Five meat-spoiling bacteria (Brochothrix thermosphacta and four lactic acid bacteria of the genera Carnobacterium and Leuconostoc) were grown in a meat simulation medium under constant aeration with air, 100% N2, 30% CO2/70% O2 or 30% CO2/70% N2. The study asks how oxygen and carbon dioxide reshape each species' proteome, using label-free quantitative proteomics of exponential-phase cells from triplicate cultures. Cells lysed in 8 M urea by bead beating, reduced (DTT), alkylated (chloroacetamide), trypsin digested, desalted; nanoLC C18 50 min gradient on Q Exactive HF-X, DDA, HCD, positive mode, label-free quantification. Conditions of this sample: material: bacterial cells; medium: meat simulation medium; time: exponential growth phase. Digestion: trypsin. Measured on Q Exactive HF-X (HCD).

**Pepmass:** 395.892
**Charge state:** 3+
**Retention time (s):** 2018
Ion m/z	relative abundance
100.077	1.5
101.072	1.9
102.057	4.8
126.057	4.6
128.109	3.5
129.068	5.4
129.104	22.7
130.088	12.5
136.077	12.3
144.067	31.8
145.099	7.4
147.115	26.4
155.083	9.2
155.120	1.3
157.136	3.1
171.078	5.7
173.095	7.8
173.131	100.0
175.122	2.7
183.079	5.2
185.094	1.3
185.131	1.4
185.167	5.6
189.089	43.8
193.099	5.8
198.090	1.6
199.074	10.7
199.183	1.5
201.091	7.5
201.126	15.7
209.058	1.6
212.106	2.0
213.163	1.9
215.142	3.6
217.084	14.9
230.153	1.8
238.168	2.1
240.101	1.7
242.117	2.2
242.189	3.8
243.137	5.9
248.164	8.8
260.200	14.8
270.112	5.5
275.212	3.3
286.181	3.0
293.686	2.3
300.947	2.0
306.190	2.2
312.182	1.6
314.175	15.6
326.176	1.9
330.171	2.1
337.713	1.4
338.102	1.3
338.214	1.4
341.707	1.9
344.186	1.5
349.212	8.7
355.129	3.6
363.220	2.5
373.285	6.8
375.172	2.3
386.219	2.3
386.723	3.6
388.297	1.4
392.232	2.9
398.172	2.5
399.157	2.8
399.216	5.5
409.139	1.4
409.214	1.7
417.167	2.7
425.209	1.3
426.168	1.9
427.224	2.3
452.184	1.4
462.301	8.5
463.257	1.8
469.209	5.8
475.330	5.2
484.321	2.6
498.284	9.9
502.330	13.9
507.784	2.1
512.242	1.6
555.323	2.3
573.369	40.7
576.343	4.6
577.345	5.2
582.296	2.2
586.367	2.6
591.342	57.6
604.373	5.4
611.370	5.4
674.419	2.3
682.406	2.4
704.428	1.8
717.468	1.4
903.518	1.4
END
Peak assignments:
m/z 147.12: y1 +K
m/z 275.21: y2 +K
m/z 388.30: y3 +L
m/z 475.33: y4 +S
m/z 238.17: y4++
m/z 604.37: y5 +E
m/z 903.52: y8 +DAL
m/z 155.08: b2 +AT[Dehydrated]
m/z 398.17: b4 +QD
m/z 469.21: b5 +A
m/z 582.30: b6 +L
m/z 129.10: y1-H2O
m/z 130.09: y1-NH3
m/z 586.37: y5-H2O
m/z 293.69: y5-H2O++
m/z 507.78: y9-NH3++
m/z 452.18: b5-NH3
m/z 101.07: Q immonium
m/z 102.06: E immonium
Peptide candidates:
1. AT[Dehydrated]QDALESLKK (confidence 0.20)
2. ATQD[Dehydrated]ALESLKK (confidence 0.15)
Too few site-determining ions to place the modification firmly.
Precursor neutral mass: 1184.654 Da